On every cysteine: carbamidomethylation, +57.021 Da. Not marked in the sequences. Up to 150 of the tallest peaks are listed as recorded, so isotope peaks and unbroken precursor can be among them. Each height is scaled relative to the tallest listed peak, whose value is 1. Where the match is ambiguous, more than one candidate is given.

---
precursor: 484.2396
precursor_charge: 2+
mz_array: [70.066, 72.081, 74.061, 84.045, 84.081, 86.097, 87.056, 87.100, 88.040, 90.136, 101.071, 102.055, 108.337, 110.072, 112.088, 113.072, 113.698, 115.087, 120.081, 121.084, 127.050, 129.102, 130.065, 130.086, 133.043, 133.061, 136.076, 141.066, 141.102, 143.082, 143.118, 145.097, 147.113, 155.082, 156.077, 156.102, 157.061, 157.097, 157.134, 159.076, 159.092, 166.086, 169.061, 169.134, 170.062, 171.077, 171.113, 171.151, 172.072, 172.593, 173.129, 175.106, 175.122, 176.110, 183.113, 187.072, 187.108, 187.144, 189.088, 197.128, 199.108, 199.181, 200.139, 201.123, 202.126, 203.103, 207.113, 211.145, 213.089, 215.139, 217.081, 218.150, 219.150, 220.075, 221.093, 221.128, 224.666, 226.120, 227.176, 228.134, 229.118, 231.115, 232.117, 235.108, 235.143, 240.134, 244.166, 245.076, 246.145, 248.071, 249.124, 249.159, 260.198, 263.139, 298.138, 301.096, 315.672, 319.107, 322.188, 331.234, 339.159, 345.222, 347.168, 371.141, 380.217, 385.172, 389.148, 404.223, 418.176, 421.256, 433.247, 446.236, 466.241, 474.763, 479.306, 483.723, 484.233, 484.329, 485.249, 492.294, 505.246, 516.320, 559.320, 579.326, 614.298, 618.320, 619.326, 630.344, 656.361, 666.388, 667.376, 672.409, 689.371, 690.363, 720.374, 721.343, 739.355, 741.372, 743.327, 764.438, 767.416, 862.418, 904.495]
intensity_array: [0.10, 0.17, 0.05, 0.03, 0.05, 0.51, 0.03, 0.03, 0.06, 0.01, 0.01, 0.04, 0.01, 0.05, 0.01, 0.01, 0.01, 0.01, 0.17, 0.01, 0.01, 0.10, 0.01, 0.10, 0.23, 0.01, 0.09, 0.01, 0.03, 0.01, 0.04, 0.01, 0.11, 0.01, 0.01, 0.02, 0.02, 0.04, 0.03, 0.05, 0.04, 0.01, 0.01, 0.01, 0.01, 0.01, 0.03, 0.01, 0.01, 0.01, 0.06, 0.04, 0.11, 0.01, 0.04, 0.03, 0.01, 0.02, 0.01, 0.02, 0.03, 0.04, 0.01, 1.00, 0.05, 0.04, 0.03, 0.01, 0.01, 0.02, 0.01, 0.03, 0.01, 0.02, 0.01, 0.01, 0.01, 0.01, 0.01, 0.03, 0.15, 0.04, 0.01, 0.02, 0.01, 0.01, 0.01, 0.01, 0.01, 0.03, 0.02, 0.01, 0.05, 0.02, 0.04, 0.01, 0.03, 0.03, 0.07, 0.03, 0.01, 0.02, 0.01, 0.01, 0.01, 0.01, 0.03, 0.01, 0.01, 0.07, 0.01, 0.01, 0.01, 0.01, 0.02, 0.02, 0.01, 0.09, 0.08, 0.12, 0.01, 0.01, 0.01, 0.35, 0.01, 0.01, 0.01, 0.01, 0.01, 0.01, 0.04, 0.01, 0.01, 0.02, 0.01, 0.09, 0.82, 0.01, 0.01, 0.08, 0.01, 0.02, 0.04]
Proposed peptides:
* DICSAVFR	fairly confident
Mods: only the fixed ones | Chemical formula: C41H66N12O13S | Monoisotopic mass: 966.4593 Da | Precursor mass error: +5.5 ppm | Order not fixed by the main ion series: D1-I2
Peak annotations:
- 175.12: y_1
- 322.19: y_2
- 421.26: y_3
- 492.29: y_4
- 579.33: y_5
- 739.36: y_6
- 229.12: b_2
- 389.15: b_3
- 721.34: y_6-H2O
- 371.14: b_3-H2O
- 88.04: a_1
- 201.12: a_2
- 141.07: int(SA-H2O)
- 143.12: int(AV-CO)
- 159.08: int(SA)
- 171.11: int(AV)
- 220.08: int(CS-CO)
- 248.07: int(CS)
- 301.10: int(CSA-H2O)
- 319.11: int(CSA)
- 418.18: int(CSAV)
- 72.08: immonium V
- 86.10: immonium L/I
- 112.09: immonium R-NH3
- 120.08: immonium F
- 133.04: immonium C(cam)
- 87.10: immonium L/I isotope
- 121.08: immonium F isotope
- 202.13: a_2 isotope

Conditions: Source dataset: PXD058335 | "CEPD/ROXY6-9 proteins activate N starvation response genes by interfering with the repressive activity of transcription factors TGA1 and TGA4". This one is from Arabidopsis thaliana. Experimental condition: strain: Col-0; material: root; treatment: biotin 150 µM, 1 h; extract: streptavidin pull-down of biotinylated proteins. Digested with trypsin. Tandem mass spectra were obtained on Q Exactive HF. Fragment peaks have been charge-reduced to 1+ wherever their charge could be determined.